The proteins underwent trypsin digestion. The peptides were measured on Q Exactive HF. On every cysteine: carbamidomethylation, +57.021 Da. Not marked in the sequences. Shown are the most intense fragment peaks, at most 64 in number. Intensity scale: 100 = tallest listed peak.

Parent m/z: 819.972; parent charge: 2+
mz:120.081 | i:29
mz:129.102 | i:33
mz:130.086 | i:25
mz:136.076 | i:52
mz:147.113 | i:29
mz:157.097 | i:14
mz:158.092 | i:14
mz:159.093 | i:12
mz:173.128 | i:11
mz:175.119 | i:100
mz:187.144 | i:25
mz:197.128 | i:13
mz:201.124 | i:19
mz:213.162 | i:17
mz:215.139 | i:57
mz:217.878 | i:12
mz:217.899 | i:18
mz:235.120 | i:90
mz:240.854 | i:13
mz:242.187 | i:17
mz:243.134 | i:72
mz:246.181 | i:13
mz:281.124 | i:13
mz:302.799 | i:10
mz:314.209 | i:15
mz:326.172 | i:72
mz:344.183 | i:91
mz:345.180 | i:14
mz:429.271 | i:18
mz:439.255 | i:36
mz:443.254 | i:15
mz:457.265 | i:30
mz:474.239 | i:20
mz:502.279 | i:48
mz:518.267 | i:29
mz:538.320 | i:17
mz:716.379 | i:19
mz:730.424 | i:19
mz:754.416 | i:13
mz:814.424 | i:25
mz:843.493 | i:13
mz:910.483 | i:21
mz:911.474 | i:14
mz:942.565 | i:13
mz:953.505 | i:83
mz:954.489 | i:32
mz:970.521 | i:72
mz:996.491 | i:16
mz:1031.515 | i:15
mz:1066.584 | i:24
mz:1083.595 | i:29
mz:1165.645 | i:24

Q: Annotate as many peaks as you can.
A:
- 175.12: y1
- 502.28: y4
- 970.52: y8
- 243.13: b2
- 344.18: b3
- 457.27: b4
- 158.09: y1-NH3
- 953.51: y8-NH3
- 1066.58: y9-NH3
- 1165.65: y10-NH3
- 754.42: y13-H2O 2+
- 326.17: b3-H2O
- 439.26: b4-H2O
- 538.32: b5-H2O
- 215.14: a2
- 429.27: a4
- 213.16: IV internal
- 314.21: TIV internal

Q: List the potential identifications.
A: LETIVIPTNRPMVR
Posterior probability: 99%

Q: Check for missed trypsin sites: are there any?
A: None present.

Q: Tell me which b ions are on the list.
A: b2, b3 and b4.

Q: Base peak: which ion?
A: Assignment for m/z 175.119: y1, i.e. the last residue (R), charge 1+.